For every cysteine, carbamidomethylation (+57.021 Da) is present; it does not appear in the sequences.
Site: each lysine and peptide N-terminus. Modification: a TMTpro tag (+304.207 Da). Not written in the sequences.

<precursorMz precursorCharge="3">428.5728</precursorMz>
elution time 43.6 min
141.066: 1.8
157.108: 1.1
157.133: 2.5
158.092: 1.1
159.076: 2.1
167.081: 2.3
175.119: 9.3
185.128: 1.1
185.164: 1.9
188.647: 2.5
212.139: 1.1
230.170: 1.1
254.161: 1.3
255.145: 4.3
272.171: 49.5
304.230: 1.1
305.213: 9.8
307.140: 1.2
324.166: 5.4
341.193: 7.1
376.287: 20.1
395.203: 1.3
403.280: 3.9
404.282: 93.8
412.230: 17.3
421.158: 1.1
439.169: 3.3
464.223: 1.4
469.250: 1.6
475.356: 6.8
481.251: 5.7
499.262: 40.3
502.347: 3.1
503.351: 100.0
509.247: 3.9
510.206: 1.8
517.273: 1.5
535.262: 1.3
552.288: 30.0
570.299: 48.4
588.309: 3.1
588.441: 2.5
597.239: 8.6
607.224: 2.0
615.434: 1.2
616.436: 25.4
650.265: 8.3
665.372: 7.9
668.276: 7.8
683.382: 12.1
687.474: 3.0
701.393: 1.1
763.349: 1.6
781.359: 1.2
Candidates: {"VVLASAS(+79.97)PR": "secure"}
Mods: phosphorylation on S7
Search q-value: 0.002
Source protein: Probable bifunctional dTTP/UTP pyrophosphatase/methyltransferase protein (ASMTL, O95671)
Organism: Homo sapiens
Neutral mass: 1282.697 Da
Stretches of unproven order: none
Assignments:
141.066: 1.8 [int(AS-18)]
157.108: 1.1 [y(1)-18]
157.133: 2.5 [int(LA-28)]
158.092: 1.1 [y(1)-17]
159.076: 2.1 [int(AS)]
167.081: 2.3 [?]
175.119: 9.3 [y(1)]
185.128: 1.1 [int(LA)]
185.164: 1.9 [?]
188.647: 2.5 [?]
212.139: 1.1 [?]
230.170: 1.1 [?]
254.161: 1.3 [y(2)-18]
255.145: 4.3 [y(2)-17]
272.171: 49.5 [y(2)]
304.230: 1.1 [?]
305.213: 9.8 [cleaved tag]
307.140: 1.2 [?]
324.166: 5.4 [?]
341.193: 7.1 [y(3)-98]
376.287: 20.1 [a(1)]
395.203: 1.3 [?]
403.280: 3.9 [?]
404.282: 93.8 [b(1)]
412.230: 17.3 [y(4)-98]
421.158: 1.1 [y(3)-18]
439.169: 3.3 [y(3)]
464.223: 1.4 [?]
469.250: 1.6 [?]
475.356: 6.8 [a(2)]
481.251: 5.7 [?]
499.262: 40.3 [y(5)-98]
502.347: 3.1 [?]
503.351: 100.0 [b(2)]
509.247: 3.9 [?]
510.206: 1.8 [y(4)]
517.273: 1.5 [?]
535.262: 1.3 [?]
552.288: 30.0 [?]
570.299: 48.4 [y(6)-98]
588.309: 3.1 [?]
588.441: 2.5 [a(3)]
597.239: 8.6 [y(5)]
607.224: 2.0 [?]
615.434: 1.2 [?]
616.436: 25.4 [b(3)]
650.265: 8.3 [y(6)-18]
665.372: 7.9 [?]
668.276: 7.8 [y(6)]
683.382: 12.1 [y(7)-98]
687.474: 3.0 [b(4)]
701.393: 1.1 [?]
763.349: 1.6 [y(7)-18]
781.359: 1.2 [y(7)]

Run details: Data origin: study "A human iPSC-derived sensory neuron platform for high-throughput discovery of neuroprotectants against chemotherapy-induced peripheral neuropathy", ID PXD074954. Biological source: Homo sapiens. Sample details: run type: fraction series; extract: Fe-NTA phosphopeptide enrichment; fraction: 13. The proteins were cleaved with trypsin. Mass spectrometer Orbitrap Ascend, fragmentation HCD.